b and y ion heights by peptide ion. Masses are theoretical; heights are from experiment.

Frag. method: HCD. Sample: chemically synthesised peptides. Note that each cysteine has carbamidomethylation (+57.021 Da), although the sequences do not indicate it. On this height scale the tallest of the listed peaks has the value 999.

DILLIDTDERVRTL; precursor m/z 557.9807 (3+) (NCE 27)
'132.10' '13' <y1>
'229.12' '310' <b2>
'233.15' '3' <y2>
'322.71' '6' <y5++>
'342.20' '172' <b3>
'387.24' '70' <y6++>
'389.25' '3' <y3>
'444.75' '4' <y7++>
'455.29' '42' <b4>
'488.32' '2' <y4>
'495.27' '72' <y8++>
'552.79' '164' <y9++>
'568.37' '4' <b5>
'609.33' '652' <y10++>
'665.87' '739' <y11++>
'722.41' '999' <y12++>
'770.92' '8' <b13++>
'773.46' '4' <y6>
'784.45' '10' <b7>

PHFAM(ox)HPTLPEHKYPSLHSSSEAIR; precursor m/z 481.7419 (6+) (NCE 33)
'144.61' '26' <y2++>
'175.12' '679' <y1>
'180.12' '84' <y3++>
'235.12' '596' <b2>
'288.20' '941' <y2>
'359.24' '999' <y3>
'369.16' '82' <b6++>
'382.19' '90' <b3>
'453.22' '44' <b4>
'468.21' '60' <b8++>
'488.28' '102' <y4>
'492.26' '72' <y13+++>
'513.92' '125' <b13+++>
'524.76' '66' <b9++>
'568.28' '90' <b14+++>
'573.28' '21' <b10++>
'575.31' '71' <y5>
'600.26' '65' <b5>
'613.31' '32' <y16+++>
'637.80' '46' <b11++>
'667.33' '73' <b17+++>
'737.32' '132' <b6>
'749.38' '40' <y7>

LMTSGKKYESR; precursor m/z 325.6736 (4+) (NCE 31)
'175.12' '374' <y1>
'262.15' '621' <y2>
'318.84' '43' <y8+++>
'341.68' '130' <y5++>
'346.85' '47' <b9+++>
'352.52' '59' <y9+++>
'391.19' '287' <y3>
'396.20' '29' <y10+++>
'405.73' '210' <y6++>
'434.24' '375' <y7++>
'477.75' '930' <y8++>
'519.77' '68' <b9++>
'528.28' '870' <y9++>
'554.26' '999' <y4>
'682.35' '874' <y5>
'810.45' '65' <y6>
'867.47' '114' <y7>

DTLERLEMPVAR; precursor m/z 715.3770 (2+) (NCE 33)
'175.12' '382' <y1>
'217.08' '85' <b2>
'246.16' '34' <y2>
'330.17' '22' <b3>
'442.28' '102' <y4>
'486.28' '175' <y8++>
'543.27' '58' <b9++>
'573.32' '213' <y5>
'607.34' '26' <y10++>
'615.31' '45' <b5>
'657.86' '999' <y11++>
'702.36' '117' <y6>
'815.44' '137' <y7>
'857.44' '119' <b7>
'988.48' '148' <b8>
'1184.60' '56' <b10>
'1255.64' '104' <b11>

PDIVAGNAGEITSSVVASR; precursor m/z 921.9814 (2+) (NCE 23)
'175.12' '98' <y1>
'213.09' '208' <b2>
'262.15' '170' <y2>
'326.17' '500' <b3>
'333.19' '394' <y3>
'425.24' '491' <b4>
'432.26' '289' <y4>
'496.28' '575' <b5>
'531.32' '85' <y5>
'553.30' '90' <y11++>
'553.30' '90' <b6>
'618.36' '61' <y6>
'667.34' '222' <b7>
'705.39' '274' <y7>
'738.38' '316' <b8>
'759.40' '66' <y16++>
'806.44' '564' <y8>
'815.94' '89' <y17++>
'919.52' '314' <y9>
'924.44' '185' <b10>
'1037.53' '110' <b11>
'1048.56' '206' <y10>
'1105.58' '999' <y11>
'1138.57' '89' <b12>
'1176.62' '447' <y12>
'1290.66' '205' <y13>
'1347.69' '596' <y14>
'1418.72' '653' <y15>